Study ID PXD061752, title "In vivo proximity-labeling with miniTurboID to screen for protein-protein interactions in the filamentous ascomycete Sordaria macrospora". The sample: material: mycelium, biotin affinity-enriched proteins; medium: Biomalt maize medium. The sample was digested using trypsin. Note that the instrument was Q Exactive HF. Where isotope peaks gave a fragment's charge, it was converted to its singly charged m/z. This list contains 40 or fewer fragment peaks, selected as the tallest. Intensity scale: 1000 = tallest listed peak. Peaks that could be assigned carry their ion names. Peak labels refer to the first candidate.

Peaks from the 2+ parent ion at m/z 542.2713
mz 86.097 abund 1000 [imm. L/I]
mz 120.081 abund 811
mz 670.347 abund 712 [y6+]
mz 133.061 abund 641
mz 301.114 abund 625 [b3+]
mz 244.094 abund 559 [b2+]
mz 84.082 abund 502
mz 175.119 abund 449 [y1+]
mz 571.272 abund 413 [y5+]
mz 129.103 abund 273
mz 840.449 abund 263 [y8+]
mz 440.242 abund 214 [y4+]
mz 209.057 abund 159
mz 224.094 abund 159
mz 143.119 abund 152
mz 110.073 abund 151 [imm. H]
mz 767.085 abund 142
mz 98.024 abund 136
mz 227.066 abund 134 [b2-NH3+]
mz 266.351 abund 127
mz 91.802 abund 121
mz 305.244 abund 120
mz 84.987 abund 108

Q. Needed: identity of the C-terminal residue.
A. It is arginine (R).

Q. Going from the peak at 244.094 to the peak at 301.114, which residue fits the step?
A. Delta = 57.020; match: glycine (G) (residue mass 57.021).

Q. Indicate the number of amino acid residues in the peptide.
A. Its length is 10 residues.

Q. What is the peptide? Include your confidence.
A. DQGLVMAGHR
Probability: 0.99

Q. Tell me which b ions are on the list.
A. b2 and b3.

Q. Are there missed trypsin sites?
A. None.

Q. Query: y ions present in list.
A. y1, y4, y5, y6 and y8.

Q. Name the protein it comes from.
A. Translocon Sec61/SecY plug domain-containing protein (SMACR_05120, A0A8S8ZMM1), residues 396 to 405.